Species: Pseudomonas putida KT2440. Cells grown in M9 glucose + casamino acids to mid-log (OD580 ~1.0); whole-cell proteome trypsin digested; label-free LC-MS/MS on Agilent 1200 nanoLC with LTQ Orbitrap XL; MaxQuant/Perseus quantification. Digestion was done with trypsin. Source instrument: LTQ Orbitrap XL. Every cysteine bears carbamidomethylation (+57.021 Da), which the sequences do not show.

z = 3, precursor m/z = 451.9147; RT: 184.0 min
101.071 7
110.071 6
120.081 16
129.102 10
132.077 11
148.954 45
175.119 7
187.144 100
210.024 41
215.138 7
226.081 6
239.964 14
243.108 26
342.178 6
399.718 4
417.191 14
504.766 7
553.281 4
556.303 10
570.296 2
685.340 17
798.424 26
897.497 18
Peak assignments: 101.071 Imm-Q | 110.071 Imm-H | 175.119 y1 | 187.144 a2 | 215.138 b2 | 243.108 internal NQ | 399.718 y6^2+ | 504.766 y8-17^2+ | 556.303 b5 | 570.296 y9^2+ | 685.340 y5 | 798.424 b7 | 897.497 y7
Top hit: TLNQVIEHLMR (prob. 0.99)
Molecular formula: C58H100N18O17S | Precursor mass error: -0.9 ppm | Intensity explained: 59% | Backbone bonds with an ion: 6 of 10 | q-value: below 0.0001 | From protein: Glycerol-3-phosphate dehydrogenase [NAD(P)+] (gpsA, Q88FC9) | Location: 315-325 | Order taken from the database: T1-L2, N3-Q4, H8-M10